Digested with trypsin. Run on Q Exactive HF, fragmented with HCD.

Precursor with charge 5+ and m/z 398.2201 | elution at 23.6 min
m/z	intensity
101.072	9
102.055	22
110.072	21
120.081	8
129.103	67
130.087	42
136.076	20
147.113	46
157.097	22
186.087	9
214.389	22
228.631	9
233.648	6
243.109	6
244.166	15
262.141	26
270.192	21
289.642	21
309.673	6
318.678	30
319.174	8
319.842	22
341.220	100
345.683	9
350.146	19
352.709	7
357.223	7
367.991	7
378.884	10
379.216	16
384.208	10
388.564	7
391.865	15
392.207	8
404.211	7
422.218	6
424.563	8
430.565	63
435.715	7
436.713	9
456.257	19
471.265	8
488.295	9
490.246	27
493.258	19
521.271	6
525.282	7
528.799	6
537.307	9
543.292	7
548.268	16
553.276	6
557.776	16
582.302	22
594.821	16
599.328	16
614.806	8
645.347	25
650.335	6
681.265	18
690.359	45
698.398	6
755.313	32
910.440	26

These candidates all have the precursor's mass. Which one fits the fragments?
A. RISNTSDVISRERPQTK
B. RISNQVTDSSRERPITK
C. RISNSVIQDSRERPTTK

Pick B, RISNQVTDSSRERPITK.

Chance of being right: 0.99
Assignments: 147.113 (y1 +K), 537.307 (y9^2+), 594.821 (y10^2+ +D), 645.347 (y11^2+ +T), 430.565 (y11^3+), 270.192 (b2 +RI), 357.223 (b3 +S), 471.265 (b4 +N), 599.328 (b5 +Q), 698.398 (b6 +V), 129.103 (y1-H2O), 130.087 (y1-NH3), 528.799 (y9-NH3^2+), 582.302 (b5-NH3), 101.072 (immonium Q), 102.055 (immonium E)